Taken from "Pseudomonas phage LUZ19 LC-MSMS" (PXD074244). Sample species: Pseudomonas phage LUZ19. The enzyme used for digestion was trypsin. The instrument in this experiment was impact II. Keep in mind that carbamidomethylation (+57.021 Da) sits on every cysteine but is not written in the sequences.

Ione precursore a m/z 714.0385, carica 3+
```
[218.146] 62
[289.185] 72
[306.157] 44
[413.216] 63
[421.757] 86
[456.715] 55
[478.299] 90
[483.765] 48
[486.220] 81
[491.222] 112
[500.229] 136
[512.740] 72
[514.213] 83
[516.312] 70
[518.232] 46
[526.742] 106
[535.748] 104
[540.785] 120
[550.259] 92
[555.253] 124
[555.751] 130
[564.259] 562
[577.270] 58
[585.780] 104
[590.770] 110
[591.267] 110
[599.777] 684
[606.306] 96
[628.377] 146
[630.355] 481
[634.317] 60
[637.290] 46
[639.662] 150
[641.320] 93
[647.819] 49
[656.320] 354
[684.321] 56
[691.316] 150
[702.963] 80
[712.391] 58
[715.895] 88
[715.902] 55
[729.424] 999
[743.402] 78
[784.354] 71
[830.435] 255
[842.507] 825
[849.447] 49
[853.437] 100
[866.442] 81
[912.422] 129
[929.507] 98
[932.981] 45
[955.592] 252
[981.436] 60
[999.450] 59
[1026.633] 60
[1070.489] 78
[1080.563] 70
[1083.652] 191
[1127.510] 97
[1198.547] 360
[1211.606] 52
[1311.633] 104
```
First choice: LPGQLSEQINMVSDPVSGLR 90%
Theoretical neutral mass: 2139.0994 Da
Precursor error: -2.7 ppm
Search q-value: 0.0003
Source protein: Tail tubular protein B (gp34, A9J7C0)
Organism: Pseudomonas phage
Neutral mass: 2139.094 Da
Residues whose order the peaks leave open: L1-Q8, I9-N10, P15-R20
Assignments: 830.435: y8; 628.377: y6; 853.437: b8; 929.507: y9; 743.402: y7; 1080.563: b10; 1211.606: b11